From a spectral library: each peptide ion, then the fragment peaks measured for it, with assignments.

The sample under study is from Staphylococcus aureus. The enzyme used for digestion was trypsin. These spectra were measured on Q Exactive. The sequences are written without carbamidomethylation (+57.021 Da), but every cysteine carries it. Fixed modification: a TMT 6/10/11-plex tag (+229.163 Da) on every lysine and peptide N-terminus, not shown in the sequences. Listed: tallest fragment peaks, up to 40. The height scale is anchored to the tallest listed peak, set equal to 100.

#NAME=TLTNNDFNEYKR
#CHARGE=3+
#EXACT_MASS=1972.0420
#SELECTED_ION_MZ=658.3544
112.09 (8) imm(R-NH3)
120.08 (42) imm(F)
136.08 (7) imm(Y)
173.15 (7)
175.12 (39) y(1)
176.16 (9)
188.16 (8)
230.17 (64) intact tag
287.19 (7)
303.22 (12) a(1)
331.22 (31) b(1)
416.31 (6) a(2)
444.30 (30) b(2)
515.35 (14) y(2)-NH3
527.34 (6) b(3)-H2O
545.35 (21) b(3)
652.35 (7) parent-H2O³⁺
678.41 (15) y(3)-NH3
695.44 (23) y(3)
773.43 (12) b(5)
807.46 (7) y(4)-NH3
824.48 (7) y(4)
871.44 (10) b(6)-NH3
899.45 (10)
907.96 (20)
921.50 (15) y(5)-NH3
938.53 (11) y(5)
1035.53 (6) b(7)
1068.57 (7) y(6)-NH3
1085.59 (100) y(6)
1200.62 (6) y(7)
1278.62 (7) b(9)
1428.70 (11) y(9)
1529.75 (18) y(10)
1642.84 (13) y(11)
1775.91 (63)
1798.90 (21)
1815.92 (53)
1929.02 (8)
1956.03 (16)
//
Probability correct: 99%

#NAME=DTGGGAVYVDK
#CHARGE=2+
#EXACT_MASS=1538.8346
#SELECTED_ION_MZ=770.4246
136.08 (4) imm(Y)
173.15 (5)
188.16 (5)
221.10 (4)
230.17 (76) intact tag
248.18 (8)
273.21 (7)
345.20 (38) b(1)
369.15 (5)
376.28 (100) y(1)
418.25 (8) a(2)
446.24 (12) b(2)
491.30 (26) y(2)
503.27 (8) b(3)
560.29 (10) b(4)
588.43 (4)
590.37 (18) y(3)
617.31 (17) b(5)
660.35 (14) a(6)
688.35 (46) b(6)
690.30 (9)
748.41 (7)
753.43 (33) y(4)
759.42 (11) a(7)
787.41 (47) b(7)
852.50 (13) y(5)
922.48 (7) a(8)
923.54 (5) y(6)
950.48 (40) b(8)
980.56 (7) y(7)
1037.59 (7) y(8)
1049.55 (19) b(9)
1094.60 (13) y(9)
1164.57 (54) b(10)
1182.58 (9)
1195.65 (20) y(10)
1310.68 (11)
1367.71 (4)
1381.72 (25)
1521.83 (13)
//
Probability correct: 99%

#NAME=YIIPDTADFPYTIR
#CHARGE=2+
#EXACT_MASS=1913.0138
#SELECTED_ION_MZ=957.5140
120.08 (8) imm(F)
158.09 (3) y(1)-NH3
173.15 (3)
175.12 (25) y(1)
215.14 (3) TI internal
230.17 (59) intact tag
233.13 (4) PY-CO internal
261.12 (5) PY internal
288.20 (4) y(2)
344.16 (7) PYT-H2O internal
362.17 (7) PYT internal
365.24 (28) a(1)
372.22 (3) y(3)-NH3
389.25 (3) y(3)
393.23 (95) b(1)
478.32 (25) a(2)
482.19 (3)
500.20 (11) PDTAD internal
505.34 (6)
506.32 (100) b(2)
591.41 (10) a(3)
619.40 (56) b(3)
632.34 (8) y(5)-NH3
647.27 (4) PDTADF internal
649.37 (12) y(5)
752.41 (4)
778.42 (4) y(6)-H2O
796.43 (88) y(6)
831.48 (9) b(5)
911.46 (3) y(7)
1039.52 (3)
1083.55 (23) y(9)
1118.59 (13) b(8)
1265.66 (4) b(9)
1295.63 (32) y(11)
1408.71 (7) y(12)
1521.80 (5) y(13)
1522.80 (10)
1685.86 (5)
1756.90 (8)
//
Probability correct: 99%

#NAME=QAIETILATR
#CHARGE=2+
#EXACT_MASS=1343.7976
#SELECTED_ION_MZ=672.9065
110.07 (29)
112.09 (11) imm(R-NH3)
158.09 (17) y(1)-NH3
175.12 (78) y(1)
188.16 (10)
210.09 (30)
230.17 (92) intact tag
238.08 (40)
247.20 (10)
259.14 (23) y(2)-NH3
276.17 (10) y(2)
329.24 (10)
330.18 (15) y(3)-NH3
330.23 (36) a(1)
347.20 (11) y(3)
358.23 (62) b(1)
369.12 (13)
401.27 (12) a(2)
429.27 (53) b(2)
440.16 (15)
442.32 (10)
443.26 (10) y(4)-NH3
460.29 (10) y(4)
542.35 (33) b(3)
655.25 (10)
754.43 (42) b(5)-H2O
772.44 (100) b(5)
803.46 (29) y(7)
857.53 (11) a(6)
867.51 (33) b(6)-H2O
885.52 (59) b(6)
916.55 (32) y(8)
987.58 (74) y(9)
998.61 (32) b(7)
1069.65 (13) b(8)
1115.64 (29)
1186.68 (61)
1300.78 (24)
1326.80 (14)
1341.78 (48)
//
Probability correct: 99%

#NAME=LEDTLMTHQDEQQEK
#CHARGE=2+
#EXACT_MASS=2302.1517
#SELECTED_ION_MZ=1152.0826
173.15 (7)
230.17 (100) intact tag
315.26 (16) a(1)
343.25 (23) b(1)
376.28 (62) y(1)
472.30 (21) b(2)
489.36 (8)
501.29 (30)
505.32 (22) y(2)
587.32 (84) b(3)
633.38 (16) y(3)
652.42 (33)
664.35 (17)
688.37 (31) b(4)
761.44 (15) y(4)
777.43 (21)
783.44 (7) b(5)-H2O
801.46 (40) b(5)
824.47 (14)
872.47 (7) y(5)-H2O
890.48 (28) y(5)
932.49 (34) b(6)
1005.50 (22) y(6)
1015.53 (11) b(7)-H2O
1033.54 (19) b(7)
1116.54 (9) y(7)-NH3
1130.57 (9)
1133.56 (19) y(7)
1170.60 (9) b(8)
1270.62 (19) y(8)
1355.77 (10)
1371.67 (15) y(9)
1413.69 (15) b(10)
1502.71 (9) y(10)
1545.91 (10)
1716.84 (9) y(12)
1845.03 (10)
1928.89 (8)
2146.03 (17)
2286.15 (34)
//
Probability correct: 99%